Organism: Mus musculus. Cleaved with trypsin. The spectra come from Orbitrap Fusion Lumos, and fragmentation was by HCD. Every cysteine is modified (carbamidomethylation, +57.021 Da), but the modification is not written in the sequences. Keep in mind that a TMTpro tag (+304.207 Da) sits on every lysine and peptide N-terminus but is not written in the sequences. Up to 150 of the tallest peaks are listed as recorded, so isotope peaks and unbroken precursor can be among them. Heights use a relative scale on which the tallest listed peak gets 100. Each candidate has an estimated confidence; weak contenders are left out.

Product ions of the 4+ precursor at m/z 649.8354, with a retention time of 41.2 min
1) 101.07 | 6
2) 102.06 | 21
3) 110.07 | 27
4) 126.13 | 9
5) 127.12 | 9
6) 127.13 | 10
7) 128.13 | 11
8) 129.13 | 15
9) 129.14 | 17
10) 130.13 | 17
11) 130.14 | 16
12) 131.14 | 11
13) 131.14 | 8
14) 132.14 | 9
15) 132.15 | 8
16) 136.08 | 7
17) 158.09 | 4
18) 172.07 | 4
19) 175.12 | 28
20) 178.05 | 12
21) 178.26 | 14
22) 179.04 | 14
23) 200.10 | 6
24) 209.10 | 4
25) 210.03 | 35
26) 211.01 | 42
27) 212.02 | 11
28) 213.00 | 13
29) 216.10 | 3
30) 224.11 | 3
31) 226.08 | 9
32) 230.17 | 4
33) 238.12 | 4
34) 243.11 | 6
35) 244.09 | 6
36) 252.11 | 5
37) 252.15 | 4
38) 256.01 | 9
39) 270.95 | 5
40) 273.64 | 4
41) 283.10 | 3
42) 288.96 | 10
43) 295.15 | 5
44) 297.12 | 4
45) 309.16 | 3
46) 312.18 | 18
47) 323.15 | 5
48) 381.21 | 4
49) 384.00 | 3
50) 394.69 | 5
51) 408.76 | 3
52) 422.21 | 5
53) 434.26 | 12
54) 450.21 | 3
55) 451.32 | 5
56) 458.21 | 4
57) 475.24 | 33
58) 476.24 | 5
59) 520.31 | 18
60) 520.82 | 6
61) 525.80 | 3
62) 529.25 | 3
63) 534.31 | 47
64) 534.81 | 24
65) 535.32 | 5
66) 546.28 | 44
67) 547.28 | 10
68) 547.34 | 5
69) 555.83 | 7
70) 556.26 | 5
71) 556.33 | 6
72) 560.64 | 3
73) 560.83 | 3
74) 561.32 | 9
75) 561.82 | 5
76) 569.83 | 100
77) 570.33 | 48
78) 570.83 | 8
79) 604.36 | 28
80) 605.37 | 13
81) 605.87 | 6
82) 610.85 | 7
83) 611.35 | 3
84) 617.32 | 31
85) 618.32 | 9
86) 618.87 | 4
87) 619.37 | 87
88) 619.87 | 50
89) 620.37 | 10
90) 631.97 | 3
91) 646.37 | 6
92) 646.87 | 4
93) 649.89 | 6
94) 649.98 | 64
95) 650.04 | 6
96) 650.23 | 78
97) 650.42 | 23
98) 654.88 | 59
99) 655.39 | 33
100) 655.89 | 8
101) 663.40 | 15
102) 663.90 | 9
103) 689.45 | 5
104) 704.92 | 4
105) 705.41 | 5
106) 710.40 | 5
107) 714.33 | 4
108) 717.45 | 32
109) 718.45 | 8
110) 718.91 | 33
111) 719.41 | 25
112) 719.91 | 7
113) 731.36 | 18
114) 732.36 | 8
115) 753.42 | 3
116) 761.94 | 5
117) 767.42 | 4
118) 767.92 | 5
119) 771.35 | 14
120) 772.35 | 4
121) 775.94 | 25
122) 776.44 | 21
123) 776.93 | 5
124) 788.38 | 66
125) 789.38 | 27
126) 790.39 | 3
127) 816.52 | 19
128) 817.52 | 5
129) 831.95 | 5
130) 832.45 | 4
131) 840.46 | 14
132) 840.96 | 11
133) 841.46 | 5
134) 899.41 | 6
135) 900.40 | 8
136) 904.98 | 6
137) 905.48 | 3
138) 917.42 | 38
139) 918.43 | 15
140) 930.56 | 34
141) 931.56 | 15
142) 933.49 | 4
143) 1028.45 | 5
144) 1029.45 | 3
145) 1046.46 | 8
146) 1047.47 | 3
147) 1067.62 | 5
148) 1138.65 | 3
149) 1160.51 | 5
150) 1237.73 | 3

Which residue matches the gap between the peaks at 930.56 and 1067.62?
With a residue mass of 137.06, histidine (H) matches the gap of 137.06.

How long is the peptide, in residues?
21 residues long.

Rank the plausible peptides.
ELGLVNHAVAQNEEGNAAYHR
Conf.: 0.99

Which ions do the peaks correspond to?
101.07 imm(Q), 102.06 imm(E), 110.07 imm(H), 126.13 reporter, 127.12 reporter, 127.13 reporter, 128.13 reporter, 129.13 reporter, 129.14 reporter, 130.13 reporter, 130.14 reporter, 131.14 reporter, 131.14 reporter, 132.14 reporter, 132.15 reporter, 136.08 imm(Y), 158.09 y1-17, 172.07 internal GN, 175.12 y1, 200.10 internal AQ, 209.10 internal HA, 216.10 internal NE-28, 224.11 internal NH-28, 226.08 internal NE-18, 238.12 y3^2, 243.11 internal QN, 244.09 internal NE, 252.11 internal NH, 273.64 y4^2, 295.15 y2-17, 309.16 y5^2, 312.18 y2, 323.15 internal NHA, 394.69 y7^2, 422.21 internal VNHA, 434.26 b1, 450.21 y8-18^2, 458.21 y3-17, 475.24 y3, 476.24 y3 13C, 525.80 b7-17^2, 529.25 y4-17, 534.31 b7^2, 534.81 b7^2 13C, 535.32 b7^2 13C2, 546.28 y4, 547.28 y4 13C, 547.34 b2, 556.26 y15^3, 560.83 b8-18^2, 561.32 b8-17^2, 561.82 b8-17^2 13C, 569.83 b8^2, 570.33 b8^2 13C, 570.83 b8^2 13C2, 604.36 b3, 605.37 b3 13C, 610.85 b9-17^2, 611.35 b9-17^2 13C, 617.32 y5, 618.32 y5 13C, 619.37 b9^2, 619.87 b9^2 13C, 620.37 b9^2 13C2, 646.37 b10-17^2, 646.87 b10-17^2 13C, 654.88 b10^2, 655.39 b10^2 13C, 655.89 b10^2 13C2, 689.45 a4, 710.40 b11-17^2, 714.33 y6-17, 717.45 b4, 718.45 b4 13C, 718.91 b11^2, 719.41 b11^2 13C, 719.91 b11^2 13C2, 731.36 y6, 732.36 y6 13C, 767.42 b12-17^2, 767.92 b12-17^2 13C, 771.35 y7-17, 772.35 y7-17 13C, 775.94 b12^2, 776.44 b12^2 13C, 776.93 b12^2 13C2, 788.38 y7, 789.38 y7 13C, 790.39 y7 13C2, 816.52 b5, 817.52 b5 13C, 831.95 b13-17^2, 832.45 b13-17^2 13C, 840.46 b13^2, 840.96 b13^2 13C, 841.46 b13^2 13C2, 899.41 y8-18, 900.40 y8-17, 904.98 b14^2, 905.48 b14^2 13C, 917.42 y8, 918.43 y8 13C, 930.56 b6, 931.56 b6 13C, 933.49 b15^2, 1028.45 y9-18, 1029.45 y9-18 13C, 1046.46 y9, 1047.47 y9 13C, 1067.62 b7, 1138.65 b8, 1160.51 y10, 1237.73 b9

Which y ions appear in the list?
y1, y2, y3, y4, y5, y6, y7, y8, y9, y10 and y15.

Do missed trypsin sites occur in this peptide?
It has none.

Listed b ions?
b1, b2, b3, b4, b5, b6, b7, b8, b9, b10, b11, b12, b13, b14 and b15.

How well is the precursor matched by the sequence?
Calc. m/z 649.8351, error +0.4 ppm.